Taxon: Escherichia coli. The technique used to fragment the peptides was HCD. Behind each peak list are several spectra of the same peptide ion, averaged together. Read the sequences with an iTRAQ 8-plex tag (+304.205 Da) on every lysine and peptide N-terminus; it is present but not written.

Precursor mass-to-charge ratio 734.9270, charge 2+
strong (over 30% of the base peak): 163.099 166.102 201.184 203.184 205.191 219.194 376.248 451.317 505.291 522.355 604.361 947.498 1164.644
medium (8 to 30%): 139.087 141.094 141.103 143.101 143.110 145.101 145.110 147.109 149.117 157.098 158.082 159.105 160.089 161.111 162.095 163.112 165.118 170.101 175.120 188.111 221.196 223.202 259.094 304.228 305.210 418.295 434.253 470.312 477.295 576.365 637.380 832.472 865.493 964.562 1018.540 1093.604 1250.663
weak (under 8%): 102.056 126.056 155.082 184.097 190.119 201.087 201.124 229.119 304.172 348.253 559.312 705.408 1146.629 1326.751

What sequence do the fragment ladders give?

Given a precursor m/z of 734.9270 and a charge of 2+, the neutral mass equals 1467.839 Da.

From the C-terminus, the y series, with water plus one proton (19.018) as its origin:
y1 451.317: +432.299 = K(+304.21)
y2 522.355: +71.038 = A
y3 637.380: +115.025 = D
y5 865.493: +228.113 = possibly D + L/I, or E + V, or M + P
y6 964.562: +99.069 = V
y7 1093.604: +129.042 = E
Last y ion to whole peptide (MH+): 375.24 = A with the terminal +304.21

The b ions, taken from the N-terminus, build up from a proton (1.007):
b1 376.248: +375.241 = A with the terminal +304.21
b2 505.291: +129.043 = E
b3 604.361: +99.070 = V
b5 832.472: +228.111 = possibly D + L/I, or E + V, or M + P
b6 947.498: +115.026 = D
b7 1018.540: +71.042 = A
Beyond the last b ion, up to the whole peptide (MH+, less water): 432.30 = K(+304.21)

From these steps alone: AEV[228.111 Da]DAK.

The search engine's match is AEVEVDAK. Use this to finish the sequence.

EV accounts for the 228.111 gap (calc. 228.111).
Whole peptide: calculated 1467.839 Da, measured 1467.839.

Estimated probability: 0.99
Assigned peaks:
immonium E 102.056
cleaved tag 305.210
a1 348.253
b1 376.248
y1 451.317
a2 477.295
b2 505.291
y2 522.355
a3 576.365
b3 604.361
y3 637.380
b5 832.472
y5 865.493
b6 947.498
y6 964.562
b7 1018.540
y7 1093.604